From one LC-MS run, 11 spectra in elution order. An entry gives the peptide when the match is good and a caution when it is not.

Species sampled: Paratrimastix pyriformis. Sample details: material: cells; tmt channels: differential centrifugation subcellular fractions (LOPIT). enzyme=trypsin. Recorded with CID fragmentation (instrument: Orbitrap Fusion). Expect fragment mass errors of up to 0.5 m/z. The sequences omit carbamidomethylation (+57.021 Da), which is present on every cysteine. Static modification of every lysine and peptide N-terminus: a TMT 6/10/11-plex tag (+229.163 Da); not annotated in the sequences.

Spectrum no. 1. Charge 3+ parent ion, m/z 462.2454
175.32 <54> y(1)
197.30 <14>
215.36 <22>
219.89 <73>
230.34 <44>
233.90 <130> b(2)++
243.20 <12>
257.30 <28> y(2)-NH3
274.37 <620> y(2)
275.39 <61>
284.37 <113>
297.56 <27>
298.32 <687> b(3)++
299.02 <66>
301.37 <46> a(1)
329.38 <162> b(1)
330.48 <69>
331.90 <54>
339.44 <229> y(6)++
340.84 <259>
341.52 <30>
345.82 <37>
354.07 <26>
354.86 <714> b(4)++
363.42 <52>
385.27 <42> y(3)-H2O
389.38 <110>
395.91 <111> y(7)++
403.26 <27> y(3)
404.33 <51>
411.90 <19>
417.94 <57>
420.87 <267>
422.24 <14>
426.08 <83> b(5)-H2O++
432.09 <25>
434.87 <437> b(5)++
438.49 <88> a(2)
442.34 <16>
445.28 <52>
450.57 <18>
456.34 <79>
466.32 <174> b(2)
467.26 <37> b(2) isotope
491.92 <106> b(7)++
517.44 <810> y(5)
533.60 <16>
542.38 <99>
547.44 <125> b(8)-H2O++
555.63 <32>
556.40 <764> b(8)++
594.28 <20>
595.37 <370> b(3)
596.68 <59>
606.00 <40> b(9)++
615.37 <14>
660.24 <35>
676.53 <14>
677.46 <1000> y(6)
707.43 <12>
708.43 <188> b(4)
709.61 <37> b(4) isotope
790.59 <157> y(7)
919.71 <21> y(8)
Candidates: {"VHELCGGEVR": "near certain, 99%"}
Elemental formula: C55[13C]4H98N17[15N]O18S
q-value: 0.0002
Protein's organism: Paratrimastix pyriformis
Neutral mass: 1383.714 Da
Order not fixed by the main ion series: none

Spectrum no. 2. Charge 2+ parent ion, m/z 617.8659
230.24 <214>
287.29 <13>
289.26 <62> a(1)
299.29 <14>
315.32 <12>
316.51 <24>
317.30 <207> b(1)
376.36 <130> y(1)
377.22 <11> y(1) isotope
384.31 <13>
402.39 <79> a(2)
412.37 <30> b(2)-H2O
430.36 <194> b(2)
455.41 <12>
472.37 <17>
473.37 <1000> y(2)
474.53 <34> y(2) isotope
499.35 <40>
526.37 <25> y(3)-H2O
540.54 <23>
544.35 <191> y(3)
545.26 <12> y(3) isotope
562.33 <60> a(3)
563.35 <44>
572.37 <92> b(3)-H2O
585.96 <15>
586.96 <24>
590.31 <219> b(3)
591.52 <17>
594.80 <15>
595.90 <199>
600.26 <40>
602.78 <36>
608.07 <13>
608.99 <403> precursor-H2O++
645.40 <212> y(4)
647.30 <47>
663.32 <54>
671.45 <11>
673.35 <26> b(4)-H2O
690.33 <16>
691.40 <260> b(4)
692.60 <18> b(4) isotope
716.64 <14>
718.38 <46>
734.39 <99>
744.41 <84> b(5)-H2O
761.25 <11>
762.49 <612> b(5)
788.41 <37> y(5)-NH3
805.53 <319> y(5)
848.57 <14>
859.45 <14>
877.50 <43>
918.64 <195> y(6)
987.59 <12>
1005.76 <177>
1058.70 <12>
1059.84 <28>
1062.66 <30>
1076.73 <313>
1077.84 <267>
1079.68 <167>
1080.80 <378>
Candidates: {"SLCTAPK": "near certain, 99%"}
Elemental formula: C48[13C]8H97N11[15N]2O15S
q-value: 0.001
Protein's organism: Paratrimastix pyriformis
Neutral mass: 1233.717 Da
Order not fixed by the main ion series: none

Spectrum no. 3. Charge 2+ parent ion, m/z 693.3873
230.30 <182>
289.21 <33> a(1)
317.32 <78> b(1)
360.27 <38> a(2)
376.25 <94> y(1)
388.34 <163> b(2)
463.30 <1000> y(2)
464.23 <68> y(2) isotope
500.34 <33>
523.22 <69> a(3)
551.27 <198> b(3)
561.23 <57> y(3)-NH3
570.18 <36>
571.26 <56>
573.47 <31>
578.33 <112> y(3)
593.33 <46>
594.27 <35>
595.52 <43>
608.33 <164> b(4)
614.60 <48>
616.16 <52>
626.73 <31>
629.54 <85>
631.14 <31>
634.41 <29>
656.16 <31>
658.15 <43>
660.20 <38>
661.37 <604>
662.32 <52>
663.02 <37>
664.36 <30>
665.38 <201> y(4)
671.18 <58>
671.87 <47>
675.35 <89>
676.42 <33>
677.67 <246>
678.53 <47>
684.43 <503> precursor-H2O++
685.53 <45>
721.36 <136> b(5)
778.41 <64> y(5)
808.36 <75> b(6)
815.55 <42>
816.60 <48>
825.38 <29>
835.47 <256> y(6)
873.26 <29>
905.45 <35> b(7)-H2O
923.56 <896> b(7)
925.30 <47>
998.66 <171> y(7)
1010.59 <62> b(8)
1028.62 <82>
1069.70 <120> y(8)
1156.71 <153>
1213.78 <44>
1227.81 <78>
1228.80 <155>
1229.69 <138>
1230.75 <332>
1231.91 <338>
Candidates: {"SAYGLSDSK": "near certain, 99%"}
Elemental formula: C55[13C]8H102N12[15N]2O20
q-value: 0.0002
Protein's organism: Paratrimastix pyriformis
Neutral mass: 1384.760 Da
Order not fixed by the main ion series: none

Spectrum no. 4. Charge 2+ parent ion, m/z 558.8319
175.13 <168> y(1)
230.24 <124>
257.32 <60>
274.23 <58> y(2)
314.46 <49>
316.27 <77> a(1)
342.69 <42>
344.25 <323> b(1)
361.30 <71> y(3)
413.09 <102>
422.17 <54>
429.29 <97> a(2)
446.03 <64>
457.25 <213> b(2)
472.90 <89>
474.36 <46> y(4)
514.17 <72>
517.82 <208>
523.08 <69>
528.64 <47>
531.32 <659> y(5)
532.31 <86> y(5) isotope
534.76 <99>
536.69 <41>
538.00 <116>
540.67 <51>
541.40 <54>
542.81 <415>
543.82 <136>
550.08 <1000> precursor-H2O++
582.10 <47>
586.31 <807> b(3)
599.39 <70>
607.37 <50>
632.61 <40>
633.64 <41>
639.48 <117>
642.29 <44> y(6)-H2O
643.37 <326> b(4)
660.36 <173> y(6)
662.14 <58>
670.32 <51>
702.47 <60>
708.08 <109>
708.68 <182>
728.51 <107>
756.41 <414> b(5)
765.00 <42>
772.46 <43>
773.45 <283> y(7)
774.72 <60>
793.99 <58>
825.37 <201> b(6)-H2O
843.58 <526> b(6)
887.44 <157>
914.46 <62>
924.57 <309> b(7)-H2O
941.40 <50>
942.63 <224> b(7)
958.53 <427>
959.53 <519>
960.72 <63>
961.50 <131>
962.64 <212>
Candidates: {"NLEGLSVR": "near certain, 99%"}
Elemental formula: C45[13C]4H86N13[15N]O15
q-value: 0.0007
Protein's organism: Paratrimastix pyriformis
Neutral mass: 1115.649 Da
Order not fixed by the main ion series: none

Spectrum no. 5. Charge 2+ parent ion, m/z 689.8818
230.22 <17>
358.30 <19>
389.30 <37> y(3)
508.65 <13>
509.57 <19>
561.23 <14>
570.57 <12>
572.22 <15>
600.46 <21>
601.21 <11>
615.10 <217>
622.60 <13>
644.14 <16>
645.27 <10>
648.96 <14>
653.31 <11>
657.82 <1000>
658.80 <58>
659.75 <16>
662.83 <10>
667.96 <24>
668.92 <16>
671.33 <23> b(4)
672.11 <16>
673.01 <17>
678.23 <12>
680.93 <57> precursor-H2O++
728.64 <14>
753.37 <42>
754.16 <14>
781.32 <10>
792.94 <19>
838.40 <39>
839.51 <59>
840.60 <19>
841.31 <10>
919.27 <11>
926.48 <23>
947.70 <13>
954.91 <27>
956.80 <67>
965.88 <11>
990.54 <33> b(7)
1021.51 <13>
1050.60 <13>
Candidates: {"QLTVGM[+15.9949]DLTR": "very likely, 90%"}
Elemental formula: C55[13C]4H104N15[15N]O19S
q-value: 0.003
Protein's organism: Paratrimastix pyriformis
Neutral mass: 1377.749 Da
Order not fixed by the main ion series: Q1-V4, G5-D7, L8-R10

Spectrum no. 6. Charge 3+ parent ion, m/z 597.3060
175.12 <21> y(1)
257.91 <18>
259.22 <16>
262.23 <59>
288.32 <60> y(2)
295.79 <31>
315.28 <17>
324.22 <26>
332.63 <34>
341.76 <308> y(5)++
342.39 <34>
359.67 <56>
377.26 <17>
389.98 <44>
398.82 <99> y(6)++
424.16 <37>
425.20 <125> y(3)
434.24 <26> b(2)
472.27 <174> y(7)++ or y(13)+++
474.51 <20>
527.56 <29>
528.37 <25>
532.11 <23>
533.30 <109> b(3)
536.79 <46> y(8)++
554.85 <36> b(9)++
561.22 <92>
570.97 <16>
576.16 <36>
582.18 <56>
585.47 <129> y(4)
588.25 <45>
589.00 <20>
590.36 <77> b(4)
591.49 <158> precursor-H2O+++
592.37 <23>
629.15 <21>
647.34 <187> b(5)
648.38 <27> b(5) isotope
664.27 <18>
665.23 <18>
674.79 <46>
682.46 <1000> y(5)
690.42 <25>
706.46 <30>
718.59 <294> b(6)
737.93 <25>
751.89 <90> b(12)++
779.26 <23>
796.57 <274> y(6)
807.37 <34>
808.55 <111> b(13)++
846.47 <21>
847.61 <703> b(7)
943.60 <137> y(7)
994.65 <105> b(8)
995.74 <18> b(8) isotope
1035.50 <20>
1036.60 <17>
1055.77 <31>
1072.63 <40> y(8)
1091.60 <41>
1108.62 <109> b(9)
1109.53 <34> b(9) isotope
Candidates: {"FGVGGAEFNPCHIR": "near certain, 99%"}
Elemental formula: C77[13C]4H121N22[15N]O21S
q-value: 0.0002
Protein's organism: Paratrimastix pyriformis
Neutral mass: 1788.896 Da
Order not fixed by the main ion series: F1-G2

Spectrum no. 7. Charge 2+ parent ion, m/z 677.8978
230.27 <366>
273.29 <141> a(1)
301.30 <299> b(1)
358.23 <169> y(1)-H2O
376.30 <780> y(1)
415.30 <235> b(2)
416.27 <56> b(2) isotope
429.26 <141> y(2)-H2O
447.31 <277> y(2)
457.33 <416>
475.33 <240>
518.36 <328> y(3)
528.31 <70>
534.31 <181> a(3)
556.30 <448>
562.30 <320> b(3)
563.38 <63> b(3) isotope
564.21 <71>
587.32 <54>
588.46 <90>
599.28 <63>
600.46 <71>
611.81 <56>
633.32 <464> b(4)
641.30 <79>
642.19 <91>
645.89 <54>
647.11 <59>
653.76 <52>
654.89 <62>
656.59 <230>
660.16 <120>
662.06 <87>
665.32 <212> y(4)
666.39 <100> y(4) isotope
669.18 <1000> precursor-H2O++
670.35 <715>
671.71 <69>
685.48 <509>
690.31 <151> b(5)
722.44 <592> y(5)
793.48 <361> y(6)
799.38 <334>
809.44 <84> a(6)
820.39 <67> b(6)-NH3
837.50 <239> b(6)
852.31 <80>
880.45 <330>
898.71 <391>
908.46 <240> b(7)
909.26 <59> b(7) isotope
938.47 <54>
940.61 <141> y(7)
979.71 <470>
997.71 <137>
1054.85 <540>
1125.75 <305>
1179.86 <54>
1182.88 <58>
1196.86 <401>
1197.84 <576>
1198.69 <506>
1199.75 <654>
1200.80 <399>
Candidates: {"ANFAGFAAK": "near certain, 99%"}
Elemental formula: C58[13C]8H101N13[15N]2O15
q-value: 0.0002
Protein's organism: Paratrimastix pyriformis
Neutral mass: 1353.781 Da
Order not fixed by the main ion series: none

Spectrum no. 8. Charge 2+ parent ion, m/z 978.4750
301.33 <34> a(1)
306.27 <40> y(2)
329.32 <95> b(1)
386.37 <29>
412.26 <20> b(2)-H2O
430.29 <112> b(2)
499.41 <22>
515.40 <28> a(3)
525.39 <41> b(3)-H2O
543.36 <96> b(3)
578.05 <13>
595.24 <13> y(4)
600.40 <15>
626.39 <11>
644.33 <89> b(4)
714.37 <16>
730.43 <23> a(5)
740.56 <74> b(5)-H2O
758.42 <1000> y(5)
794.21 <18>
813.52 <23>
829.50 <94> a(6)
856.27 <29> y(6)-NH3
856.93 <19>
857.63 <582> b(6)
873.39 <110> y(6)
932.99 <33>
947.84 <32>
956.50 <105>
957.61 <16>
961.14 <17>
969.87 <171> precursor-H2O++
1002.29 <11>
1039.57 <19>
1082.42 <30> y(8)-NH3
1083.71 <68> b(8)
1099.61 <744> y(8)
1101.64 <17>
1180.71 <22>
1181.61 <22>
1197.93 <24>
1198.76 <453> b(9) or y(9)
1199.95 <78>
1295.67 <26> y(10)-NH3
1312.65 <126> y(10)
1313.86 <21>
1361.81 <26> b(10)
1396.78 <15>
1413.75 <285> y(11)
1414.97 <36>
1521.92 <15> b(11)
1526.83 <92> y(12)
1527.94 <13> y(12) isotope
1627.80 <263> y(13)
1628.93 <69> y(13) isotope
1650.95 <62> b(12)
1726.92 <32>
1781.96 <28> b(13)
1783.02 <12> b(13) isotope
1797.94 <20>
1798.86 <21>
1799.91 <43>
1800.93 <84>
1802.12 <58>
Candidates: {"VTITNVPEDYCEMR": "near certain, 99%"}
Elemental formula: C80[13C]4H135N20[15N]O28S2
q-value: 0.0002
Protein's organism: Paratrimastix pyriformis
Neutral mass: 1954.935 Da
Order not fixed by the main ion series: N5-V6, P7-E8

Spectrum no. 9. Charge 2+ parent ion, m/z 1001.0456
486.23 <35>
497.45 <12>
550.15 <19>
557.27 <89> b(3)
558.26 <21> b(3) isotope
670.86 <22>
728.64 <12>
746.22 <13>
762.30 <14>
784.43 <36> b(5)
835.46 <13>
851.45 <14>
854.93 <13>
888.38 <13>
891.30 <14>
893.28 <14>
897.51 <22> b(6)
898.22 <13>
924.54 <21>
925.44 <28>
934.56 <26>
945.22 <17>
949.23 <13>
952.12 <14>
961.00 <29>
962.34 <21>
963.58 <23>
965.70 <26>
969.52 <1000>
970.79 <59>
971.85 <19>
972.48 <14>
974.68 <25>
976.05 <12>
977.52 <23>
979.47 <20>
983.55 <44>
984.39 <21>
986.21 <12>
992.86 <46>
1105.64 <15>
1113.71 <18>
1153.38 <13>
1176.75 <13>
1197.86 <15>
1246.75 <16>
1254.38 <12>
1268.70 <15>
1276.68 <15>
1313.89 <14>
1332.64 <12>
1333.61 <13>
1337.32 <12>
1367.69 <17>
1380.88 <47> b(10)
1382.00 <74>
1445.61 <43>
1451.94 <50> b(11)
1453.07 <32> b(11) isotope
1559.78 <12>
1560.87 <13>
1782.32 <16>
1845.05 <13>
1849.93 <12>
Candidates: {"VLDINLQQQVAPM[+15.9949]MR": "toss-up, 45%", "VLDINLQQQVAPMM[+15.9949]R": "toss-up, 40%"}
Protein's organism: Paratrimastix pyriformis
Neutral mass: 2000.077 Da

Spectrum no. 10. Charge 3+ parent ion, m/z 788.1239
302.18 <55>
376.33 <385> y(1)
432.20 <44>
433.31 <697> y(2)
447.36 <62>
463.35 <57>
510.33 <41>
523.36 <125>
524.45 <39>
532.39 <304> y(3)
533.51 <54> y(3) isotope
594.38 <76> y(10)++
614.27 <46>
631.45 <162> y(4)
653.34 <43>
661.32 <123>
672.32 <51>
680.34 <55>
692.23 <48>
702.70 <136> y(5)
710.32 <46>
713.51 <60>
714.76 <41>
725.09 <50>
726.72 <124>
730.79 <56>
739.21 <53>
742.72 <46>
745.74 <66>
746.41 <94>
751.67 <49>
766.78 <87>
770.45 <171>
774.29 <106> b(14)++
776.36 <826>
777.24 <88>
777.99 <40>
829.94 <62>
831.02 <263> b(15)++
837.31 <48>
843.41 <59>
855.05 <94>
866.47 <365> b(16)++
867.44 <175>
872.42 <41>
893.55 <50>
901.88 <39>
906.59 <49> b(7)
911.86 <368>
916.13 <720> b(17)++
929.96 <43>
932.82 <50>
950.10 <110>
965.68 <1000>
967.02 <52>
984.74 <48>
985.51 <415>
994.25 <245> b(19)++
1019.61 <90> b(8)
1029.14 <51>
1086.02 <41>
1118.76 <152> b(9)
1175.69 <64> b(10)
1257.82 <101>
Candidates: {"GFASQDAIVGPFAGIAVVGK": "near certain, 99%"}
Elemental formula: C104[13C]8H178N24[15N]2O29
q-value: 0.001
Protein's organism: Paratrimastix pyriformis
Neutral mass: 2361.350 Da
Order not fixed by the main ion series: G1-A7, P11-G14

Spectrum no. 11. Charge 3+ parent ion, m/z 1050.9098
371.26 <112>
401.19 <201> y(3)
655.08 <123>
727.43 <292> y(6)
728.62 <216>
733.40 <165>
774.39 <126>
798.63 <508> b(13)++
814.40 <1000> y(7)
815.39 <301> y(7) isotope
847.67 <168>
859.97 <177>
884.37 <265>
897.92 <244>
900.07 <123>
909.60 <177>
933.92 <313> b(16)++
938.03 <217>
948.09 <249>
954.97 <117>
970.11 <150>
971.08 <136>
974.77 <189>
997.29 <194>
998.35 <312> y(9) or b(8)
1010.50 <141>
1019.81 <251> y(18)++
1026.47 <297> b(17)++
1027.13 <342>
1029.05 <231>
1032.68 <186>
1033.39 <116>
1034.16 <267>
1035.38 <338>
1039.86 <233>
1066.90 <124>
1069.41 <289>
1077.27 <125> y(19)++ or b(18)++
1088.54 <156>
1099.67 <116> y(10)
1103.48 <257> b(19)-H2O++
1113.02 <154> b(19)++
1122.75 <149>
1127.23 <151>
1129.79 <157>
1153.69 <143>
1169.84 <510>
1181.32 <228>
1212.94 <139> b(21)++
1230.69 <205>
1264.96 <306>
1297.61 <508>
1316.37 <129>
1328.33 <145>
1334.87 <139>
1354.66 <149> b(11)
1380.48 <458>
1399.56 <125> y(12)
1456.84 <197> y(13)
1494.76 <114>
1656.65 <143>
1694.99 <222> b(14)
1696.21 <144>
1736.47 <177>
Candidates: {"EAAQQALGDIQQLVGNWTALSPTQIIR": "very likely, 90%"}
Elemental formula: C136[13C]4H229N38[15N]O43
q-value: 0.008
Protein's organism: Paratrimastix pyriformis
Neutral mass: 3149.708 Da
Order not fixed by the main ion series: E1-D9, I10-Q11, Q12-L13, T18-A19, P22-Q24, I25-R27